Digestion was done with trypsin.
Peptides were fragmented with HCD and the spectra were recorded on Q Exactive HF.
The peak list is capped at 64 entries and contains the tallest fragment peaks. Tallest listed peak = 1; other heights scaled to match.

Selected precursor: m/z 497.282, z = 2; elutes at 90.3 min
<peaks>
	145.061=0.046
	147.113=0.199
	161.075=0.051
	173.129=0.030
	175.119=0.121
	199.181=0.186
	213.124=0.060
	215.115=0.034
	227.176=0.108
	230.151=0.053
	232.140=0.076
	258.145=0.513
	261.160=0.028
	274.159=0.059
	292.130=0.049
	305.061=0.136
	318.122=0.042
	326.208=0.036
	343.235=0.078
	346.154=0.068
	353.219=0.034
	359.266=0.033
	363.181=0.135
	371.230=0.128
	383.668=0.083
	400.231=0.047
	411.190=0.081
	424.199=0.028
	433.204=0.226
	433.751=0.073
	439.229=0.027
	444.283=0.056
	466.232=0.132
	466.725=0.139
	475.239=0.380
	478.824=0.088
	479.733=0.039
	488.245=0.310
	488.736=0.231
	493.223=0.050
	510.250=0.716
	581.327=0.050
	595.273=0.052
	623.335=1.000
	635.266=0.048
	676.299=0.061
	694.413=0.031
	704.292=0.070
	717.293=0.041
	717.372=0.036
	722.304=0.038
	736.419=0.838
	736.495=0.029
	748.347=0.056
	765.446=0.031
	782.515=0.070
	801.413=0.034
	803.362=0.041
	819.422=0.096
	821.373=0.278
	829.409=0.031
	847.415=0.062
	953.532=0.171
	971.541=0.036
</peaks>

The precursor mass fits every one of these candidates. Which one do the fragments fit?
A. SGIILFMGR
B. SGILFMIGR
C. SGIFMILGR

A - SGIILFMGR. Matched ions (b and y): 9 for A, 7 for B and 5 for C.

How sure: 0.99
Marked peaks:
b2	145.061
y1	175.119
int II-CO	199.181
y2-NH3	215.115
int II	227.176
a3	230.151
y2	232.140
b3	258.145
int LF	261.160
a4	343.235
y3-NH3	346.154
b4-H2O	353.219
y3	363.181
b4	371.230
y4-NH3	493.223
y4	510.250
y5	623.335
y6	736.419